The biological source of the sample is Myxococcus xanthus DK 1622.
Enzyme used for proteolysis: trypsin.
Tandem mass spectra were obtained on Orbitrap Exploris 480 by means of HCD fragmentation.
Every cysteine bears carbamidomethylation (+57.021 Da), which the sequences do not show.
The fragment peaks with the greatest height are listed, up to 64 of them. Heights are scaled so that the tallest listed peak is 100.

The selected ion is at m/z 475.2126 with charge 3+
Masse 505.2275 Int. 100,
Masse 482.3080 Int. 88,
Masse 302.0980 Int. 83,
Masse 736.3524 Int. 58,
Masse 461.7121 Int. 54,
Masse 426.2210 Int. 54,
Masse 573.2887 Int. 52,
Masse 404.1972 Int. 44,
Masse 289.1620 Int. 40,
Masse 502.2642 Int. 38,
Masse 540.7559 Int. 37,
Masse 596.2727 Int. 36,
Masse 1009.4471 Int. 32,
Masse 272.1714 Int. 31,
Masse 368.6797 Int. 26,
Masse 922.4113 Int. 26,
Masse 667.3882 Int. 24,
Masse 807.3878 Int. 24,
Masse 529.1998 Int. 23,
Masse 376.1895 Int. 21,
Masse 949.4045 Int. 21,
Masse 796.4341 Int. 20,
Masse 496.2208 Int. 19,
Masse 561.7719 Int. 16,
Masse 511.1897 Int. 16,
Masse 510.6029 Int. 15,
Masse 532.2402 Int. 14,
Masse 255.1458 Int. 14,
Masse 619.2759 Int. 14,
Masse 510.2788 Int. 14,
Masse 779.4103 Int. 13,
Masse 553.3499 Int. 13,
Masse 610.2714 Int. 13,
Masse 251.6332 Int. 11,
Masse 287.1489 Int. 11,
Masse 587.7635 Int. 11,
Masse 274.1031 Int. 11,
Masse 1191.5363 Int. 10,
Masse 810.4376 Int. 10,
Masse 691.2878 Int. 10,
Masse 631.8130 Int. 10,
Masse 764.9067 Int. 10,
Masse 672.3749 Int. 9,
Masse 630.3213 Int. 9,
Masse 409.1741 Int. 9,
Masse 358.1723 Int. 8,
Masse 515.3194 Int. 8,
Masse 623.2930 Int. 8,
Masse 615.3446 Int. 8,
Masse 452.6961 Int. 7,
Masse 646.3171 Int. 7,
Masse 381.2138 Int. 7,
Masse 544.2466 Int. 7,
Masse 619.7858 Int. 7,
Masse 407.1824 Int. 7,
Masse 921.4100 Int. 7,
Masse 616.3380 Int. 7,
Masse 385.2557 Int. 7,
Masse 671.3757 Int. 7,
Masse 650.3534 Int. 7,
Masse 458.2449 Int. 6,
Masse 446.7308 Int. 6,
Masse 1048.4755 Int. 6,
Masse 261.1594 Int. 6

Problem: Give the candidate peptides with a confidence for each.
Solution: DADLSN[Deamidated]AYFHGGR
ID confidence: near certain, 99%

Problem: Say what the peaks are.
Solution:
y3 +GGR	289.1620
y4 +H	426.2210
y5 +F	573.2887
y5 2+	287.1489
y6 +Y	736.3524
y6 2+	368.6797
y7 +A	807.3878
y7 2+	404.1972
y8 +N[Deamidated]	922.4113
y8 2+	461.7121
y9 +S	1009.4471
y9 2+	505.2275
y10 2+ +L	561.7719
b3 +DAD	302.0980
y9-H2O 2+	496.2208
y11-H2O 2+	610.2714
a3	274.1031

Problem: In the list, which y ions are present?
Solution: y3, y4, y5, y6, y7, y8, y9 and y10.

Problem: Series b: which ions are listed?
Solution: b3.